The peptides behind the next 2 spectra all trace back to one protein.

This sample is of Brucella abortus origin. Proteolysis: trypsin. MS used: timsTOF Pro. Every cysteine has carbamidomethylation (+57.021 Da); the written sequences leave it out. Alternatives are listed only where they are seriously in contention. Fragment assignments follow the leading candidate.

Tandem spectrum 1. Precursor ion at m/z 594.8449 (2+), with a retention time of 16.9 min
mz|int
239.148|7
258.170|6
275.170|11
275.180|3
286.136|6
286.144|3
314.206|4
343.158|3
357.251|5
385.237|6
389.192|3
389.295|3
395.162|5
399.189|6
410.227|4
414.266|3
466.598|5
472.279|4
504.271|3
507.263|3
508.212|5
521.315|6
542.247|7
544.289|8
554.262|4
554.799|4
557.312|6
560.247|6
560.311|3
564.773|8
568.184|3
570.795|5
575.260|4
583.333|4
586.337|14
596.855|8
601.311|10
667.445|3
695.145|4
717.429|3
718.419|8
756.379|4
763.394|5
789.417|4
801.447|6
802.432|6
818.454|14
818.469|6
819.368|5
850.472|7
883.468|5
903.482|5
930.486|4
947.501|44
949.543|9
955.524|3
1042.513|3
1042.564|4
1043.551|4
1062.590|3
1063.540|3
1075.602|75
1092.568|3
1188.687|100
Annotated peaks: 275.170 (y2 +QK), 818.469 (y7), 947.501 (y8 +E), 1075.602 (y9 +K), 472.279 (b4), 601.311 (b5 +E), 801.447 (b7 +SL), 1042.564 (b9 +IQ), 930.486 (y8-NH3), 586.337 (precursor-NH3^2+), 1188.687 (precursor), 314.206 (internal SLI)
Top hit: IKETESLIQK [0.99]

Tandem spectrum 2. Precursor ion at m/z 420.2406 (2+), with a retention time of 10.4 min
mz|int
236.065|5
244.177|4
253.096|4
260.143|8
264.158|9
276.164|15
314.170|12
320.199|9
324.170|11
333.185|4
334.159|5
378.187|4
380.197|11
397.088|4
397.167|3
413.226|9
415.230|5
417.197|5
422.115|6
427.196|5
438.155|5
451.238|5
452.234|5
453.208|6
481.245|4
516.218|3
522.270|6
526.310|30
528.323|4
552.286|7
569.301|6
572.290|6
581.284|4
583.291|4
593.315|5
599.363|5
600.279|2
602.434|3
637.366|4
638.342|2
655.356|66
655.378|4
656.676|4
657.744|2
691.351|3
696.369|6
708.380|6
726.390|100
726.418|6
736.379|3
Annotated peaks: 276.164 (y2 +TR), 413.226 (y3 +H), 526.310 (y4 +I), 655.356 (y5 +E), 726.390 (y6 +A), 314.170 (b3 +IAE), 333.185 (b6^2+ +IHT), 708.380 (y6-H2O)
Top hit: IAEIHTR [0.99]

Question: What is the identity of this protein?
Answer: ABC transporter, ATP-binding protein (BruAb1_0711, Q57E48).

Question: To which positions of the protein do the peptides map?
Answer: IAEIHTR (107-113), IKETESLIQK (559-568).

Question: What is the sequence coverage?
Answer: 17 of the 627 residues, or 3%.